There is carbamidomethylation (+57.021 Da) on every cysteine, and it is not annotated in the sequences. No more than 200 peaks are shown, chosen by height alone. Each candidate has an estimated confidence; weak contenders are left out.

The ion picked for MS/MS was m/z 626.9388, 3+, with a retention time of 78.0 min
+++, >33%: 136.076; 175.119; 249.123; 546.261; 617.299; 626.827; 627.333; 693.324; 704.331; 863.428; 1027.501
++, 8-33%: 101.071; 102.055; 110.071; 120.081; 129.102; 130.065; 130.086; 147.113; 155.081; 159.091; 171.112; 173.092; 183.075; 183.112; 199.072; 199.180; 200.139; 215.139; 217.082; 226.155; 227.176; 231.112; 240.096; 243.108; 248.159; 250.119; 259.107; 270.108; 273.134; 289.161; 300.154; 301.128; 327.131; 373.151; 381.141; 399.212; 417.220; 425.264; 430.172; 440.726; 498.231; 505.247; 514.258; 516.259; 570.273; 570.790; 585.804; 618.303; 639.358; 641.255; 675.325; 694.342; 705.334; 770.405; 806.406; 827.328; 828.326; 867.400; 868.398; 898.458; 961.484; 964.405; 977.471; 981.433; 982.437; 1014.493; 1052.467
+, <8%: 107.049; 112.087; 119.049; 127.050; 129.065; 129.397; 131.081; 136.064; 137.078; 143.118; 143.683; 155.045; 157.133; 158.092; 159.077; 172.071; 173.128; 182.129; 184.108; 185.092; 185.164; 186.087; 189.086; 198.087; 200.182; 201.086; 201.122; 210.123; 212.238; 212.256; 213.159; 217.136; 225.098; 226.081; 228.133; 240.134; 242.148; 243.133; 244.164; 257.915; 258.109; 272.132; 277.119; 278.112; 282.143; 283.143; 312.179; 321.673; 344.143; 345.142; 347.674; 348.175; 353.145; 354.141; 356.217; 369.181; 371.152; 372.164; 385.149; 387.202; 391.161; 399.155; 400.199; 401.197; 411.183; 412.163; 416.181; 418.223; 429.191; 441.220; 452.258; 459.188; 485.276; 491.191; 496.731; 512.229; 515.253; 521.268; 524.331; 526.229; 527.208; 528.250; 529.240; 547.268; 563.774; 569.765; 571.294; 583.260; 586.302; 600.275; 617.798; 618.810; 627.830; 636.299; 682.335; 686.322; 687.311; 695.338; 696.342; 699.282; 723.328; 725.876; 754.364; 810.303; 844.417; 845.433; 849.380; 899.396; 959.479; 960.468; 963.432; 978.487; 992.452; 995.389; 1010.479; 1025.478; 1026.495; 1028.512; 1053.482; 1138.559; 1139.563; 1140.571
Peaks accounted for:
101.071  immonium Q
102.055  immonium E
112.087  immonium R-NH3
136.076  immonium Y
137.078  immonium Y 13C
155.081  a2
158.092  y1-NH3
159.091  immonium W
175.119  y1
183.075  b2
270.108  b3
272.132  y2-NH3
289.161  y2
327.131  internal SEQ-H2O
345.142  internal SEQ
371.152  a4
372.164  internal NWA
381.141  b4-H2O
399.155  b4
399.212  y3-H2O
417.220  y3
418.223  y3 13C
527.208  b5
528.250  y4-H2O
529.240  y4-NH3
546.261  y4
547.268  y4 13C
600.275  y5-NH3
617.299  y5
618.303  y5 13C
641.255  b6
686.322  y6-H2O
687.311  y6-NH3
704.331  y6
705.334  y6 13C
810.303  b7-NH3
827.328  b7
828.326  b7 13C
849.380  y7-H2O
867.400  y7
868.398  y7 13C
963.432  y8-H2O
964.405  y8-NH3
981.433  y8
982.437  y8 13C
995.389  b9-NH3
1052.467  y9
Peptide: [Gln->pyro-Glu]-QASEQNWANYSAEQNR
Est. probability: 99%
Modifications: cyclisation to pyroglutamate on the N-terminus
Precursor mass error: +0.9 ppm
Species: Mus musculus
Neutral mass: 1877.795 Da
Residues the ladder does not order: Q1-A2

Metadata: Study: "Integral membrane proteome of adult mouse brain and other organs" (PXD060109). In terms of species, the sample is from Mus musculus. Peptides were produced with trypsin as the protease.